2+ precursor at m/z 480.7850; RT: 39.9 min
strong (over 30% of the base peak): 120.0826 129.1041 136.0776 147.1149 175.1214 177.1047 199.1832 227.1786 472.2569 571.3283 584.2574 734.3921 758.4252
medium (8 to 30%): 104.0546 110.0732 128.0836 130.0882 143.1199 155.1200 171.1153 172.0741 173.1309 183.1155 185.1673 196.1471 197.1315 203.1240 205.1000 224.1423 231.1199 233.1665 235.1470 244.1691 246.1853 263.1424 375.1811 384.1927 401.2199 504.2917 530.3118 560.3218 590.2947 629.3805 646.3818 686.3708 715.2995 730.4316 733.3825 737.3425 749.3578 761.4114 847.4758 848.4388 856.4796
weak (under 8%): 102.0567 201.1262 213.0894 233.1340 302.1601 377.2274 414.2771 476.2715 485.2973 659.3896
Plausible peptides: {"LLYVAPER": "99%"}
Modifications: none; Theoretical neutral mass: 959.5440 Da; Matched intensity: 34%; Bond coverage: 6 of 7; Precursor neutral mass: 959.555 Da; Stretches of unproven order: P6-E7
Ions assigned:
175.1214,y1
401.2199,y3
472.2569,y4
571.3283,y5
734.3921,y6
847.4758,y7
227.1786,b2
384.1927,y3-NH3
199.1832,a2
102.0567,E immonium
136.0776,Y immonium

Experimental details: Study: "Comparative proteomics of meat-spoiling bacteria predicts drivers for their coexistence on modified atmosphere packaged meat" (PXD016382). Proteins were digested with trypsin. Spectra were acquired by HCD fragmentation; the instrument was Q Exactive HF-X.